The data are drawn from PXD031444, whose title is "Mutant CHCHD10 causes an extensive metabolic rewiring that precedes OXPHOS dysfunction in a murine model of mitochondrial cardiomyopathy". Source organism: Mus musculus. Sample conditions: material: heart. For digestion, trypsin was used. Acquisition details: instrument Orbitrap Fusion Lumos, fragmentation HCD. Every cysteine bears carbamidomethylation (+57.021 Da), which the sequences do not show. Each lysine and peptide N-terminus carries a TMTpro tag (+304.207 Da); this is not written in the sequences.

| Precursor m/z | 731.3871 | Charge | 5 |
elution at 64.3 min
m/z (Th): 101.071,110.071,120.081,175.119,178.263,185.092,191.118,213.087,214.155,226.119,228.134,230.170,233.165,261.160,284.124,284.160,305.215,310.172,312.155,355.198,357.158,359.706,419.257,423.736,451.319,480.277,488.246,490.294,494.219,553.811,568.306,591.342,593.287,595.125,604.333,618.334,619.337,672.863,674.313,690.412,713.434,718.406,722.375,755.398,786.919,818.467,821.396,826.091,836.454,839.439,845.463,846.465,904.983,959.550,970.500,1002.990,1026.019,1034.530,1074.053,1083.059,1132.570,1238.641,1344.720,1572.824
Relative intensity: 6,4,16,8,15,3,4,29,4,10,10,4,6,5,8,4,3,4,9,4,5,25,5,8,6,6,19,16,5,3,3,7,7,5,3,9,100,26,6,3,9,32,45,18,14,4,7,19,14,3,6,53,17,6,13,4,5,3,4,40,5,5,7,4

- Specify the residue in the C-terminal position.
  Arginine, written R.

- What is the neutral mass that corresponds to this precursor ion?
  3651.899 Da, from (m/z − 1.00728) × 5.

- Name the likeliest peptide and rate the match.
  GGAEVQIFAPDVPQMHVIDHTKGEPSER (99%)

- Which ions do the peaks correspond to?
  619.337: b(4), 846.465: b(6), 722.375: y(16)(3+), 1083.059: y(16)(2+), 718.406: b(5), 213.087: int PD, 672.863: y(9)(2+), 488.246: y(4), 826.091: y(19)(3+), 755.398: y(17)(3+), 904.983: y(13)(2+), 120.081: immonium F, 490.294: b(3), 786.919: y(11)(2+), 836.454: y(12)(2+), 970.500: y(14)(2+), 228.134: int VQ, 226.119: int PQ, 312.155: int PDV, 175.119: y(1), 284.124: int APD, 591.342: a(4), 593.287: int PQMHV, 1344.720: y(9), 101.071: immonium Q, 233.165: int IF-CO, 674.313: y(6), 959.550: b(7), 494.219: int PQMH, 261.160: int IF, 1238.641: y(19)(2+), 419.257: b(2), 357.158: int PQM, 1026.019: y(15)-NH3(2+), 1572.824: y(11), 1074.053: y(16)-H2O(2+), 110.071: immonium H, 818.467: a(6), 185.092: int PS, 1034.530: y(15)(2+), 553.811: y(7)(2+), 604.333: y(8)(2+), 305.215: whole tag, 690.412: a(5)

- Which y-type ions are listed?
  y1, y4, y6, y7, y8, y9, y11, y12, y13, y14, y15, y16, y17 and y19.